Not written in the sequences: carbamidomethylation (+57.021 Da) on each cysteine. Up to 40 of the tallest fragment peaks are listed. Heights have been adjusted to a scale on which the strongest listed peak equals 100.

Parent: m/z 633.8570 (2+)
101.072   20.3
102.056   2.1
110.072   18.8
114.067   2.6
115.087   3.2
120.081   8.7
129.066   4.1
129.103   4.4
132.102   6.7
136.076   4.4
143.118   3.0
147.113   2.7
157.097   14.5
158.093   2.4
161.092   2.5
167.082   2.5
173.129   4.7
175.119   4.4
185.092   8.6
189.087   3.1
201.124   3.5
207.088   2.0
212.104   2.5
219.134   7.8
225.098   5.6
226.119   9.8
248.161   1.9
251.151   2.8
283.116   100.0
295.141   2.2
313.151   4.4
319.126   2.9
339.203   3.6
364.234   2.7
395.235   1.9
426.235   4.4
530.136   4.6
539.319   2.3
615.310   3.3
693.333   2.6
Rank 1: SPQLLIHSATSL [secure]
PTMs: none | Theoretical neutral mass: 1265.6980 Da | Precursor mass error: +1.2 ppm | Backbone bonds with an ion: 8 of 11 | Cleavage: one end was not made by the enzyme
Fragment annotation:
101.072   20.3 [immonium Q]
102.056   2.1 [n/a]
110.072   18.8 [immonium H]
114.067   2.6 [n/a]
115.087   3.2 [n/a]
120.081   8.7 [n/a]
129.066   4.1 [n/a]
129.103   4.4 [n/a]
132.102   6.7 [y1]
136.076   4.4 [n/a]
143.118   3.0 [n/a]
147.113   2.7 [n/a]
157.097   14.5 [a2]
158.093   2.4 [n/a]
161.092   2.5 [n/a]
167.082   2.5 [b2-18]
173.129   4.7 [n/a]
175.119   4.4 [n/a]
185.092   8.6 [b2]
189.087   3.1 [n/a]
201.124   3.5 [y2-18]
207.088   2.0 [n/a]
212.104   2.5 [n/a]
219.134   7.8 [y2]
225.098   5.6 [n/a]
226.119   9.8 [n/a]
248.161   1.9 [n/a]
251.151   2.8 [n/a]
283.116   100.0 [n/a]
295.141   2.2 [b3-18]
313.151   4.4 [b3]
319.126   2.9 [n/a]
339.203   3.6 [int(PQL)]
364.234   2.7 [int(LIH)]
395.235   1.9 [b7(2+)]
426.235   4.4 [b4]
530.136   4.6 [n/a]
539.319   2.3 [b5]
615.310   3.3 [y6]
693.333   2.6 [n/a]

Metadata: Source organism: Rattus norvegicus. Sample conditions: method: nanoLC-MS/MS, data-dependent acquisition, label-free. The protease here was trypsin.